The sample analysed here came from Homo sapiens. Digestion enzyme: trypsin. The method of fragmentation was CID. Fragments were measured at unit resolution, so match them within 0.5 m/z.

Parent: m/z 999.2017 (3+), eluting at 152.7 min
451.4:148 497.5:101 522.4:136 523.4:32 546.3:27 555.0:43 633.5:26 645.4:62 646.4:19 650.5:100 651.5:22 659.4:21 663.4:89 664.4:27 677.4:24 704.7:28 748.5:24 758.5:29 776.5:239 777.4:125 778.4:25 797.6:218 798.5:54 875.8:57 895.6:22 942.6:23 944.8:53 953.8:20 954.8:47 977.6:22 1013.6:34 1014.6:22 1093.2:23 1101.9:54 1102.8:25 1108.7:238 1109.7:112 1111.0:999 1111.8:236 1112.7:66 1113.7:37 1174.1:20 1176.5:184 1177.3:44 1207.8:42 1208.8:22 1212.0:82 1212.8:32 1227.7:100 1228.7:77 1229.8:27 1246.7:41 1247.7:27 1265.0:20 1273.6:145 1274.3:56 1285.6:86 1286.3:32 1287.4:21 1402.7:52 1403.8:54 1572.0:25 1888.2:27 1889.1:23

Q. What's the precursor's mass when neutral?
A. The expression (m/z − 1.00728) × 3 evaluates to 2994.583 Da.

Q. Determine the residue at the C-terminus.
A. Lysine (K)

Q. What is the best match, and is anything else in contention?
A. VIDVFAMPQSGTGVSVEAVDPVFQAK[TMTpro] - 0.99

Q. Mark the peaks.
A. 1111.0 (y19^2), 776.5 (b7), 1108.7 (y7), 797.6 (y4), 1176.5 (y20^2), 451.4 (y1), 1273.6 (b25^2), 522.4 (y2), 777.4 (b7 M+1), 1109.7 (y7 M+1), 497.5 (y6^2), 650.5 (y3), 1285.6 (y22^2), 1212.0 (y21^2), 645.4 (b6), 875.8 (y14^2), 1403.8 (b14 M+1), 798.5 (y4 M+1), 944.8 (b19^2), 1402.7 (b14), 954.8 (y16^2), 555.0 (y7^2), 1207.8 (y8), 1246.7 (b12), 523.4 (y2 M+1), 758.5 (b7-H2O), 704.7 (y10^2), 1888.2 (b19), 1247.7 (b12 M+1), 633.5 (y3-NH3), 748.5 (a7), 1889.1 (b19 M+1), 651.5 (y3 M+1), 1208.8 (y8 M+1), 646.4 (b6 M+1)

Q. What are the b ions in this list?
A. b6, b7, b12, b14, b19 and b25.

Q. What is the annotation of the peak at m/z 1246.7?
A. Peak m/z 1246.7 -> b12: the first 12 residues (VIDVFAMPQSGT), charge 1+.

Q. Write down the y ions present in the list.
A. y1, y2, y3, y4, y6, y7, y8, y10, y14, y16, y19, y20, y21 and y22.

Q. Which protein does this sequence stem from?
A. 26S proteasome non-ATPase regulatory subunit 14 (PSMD14, O00487), residues 69 to 94.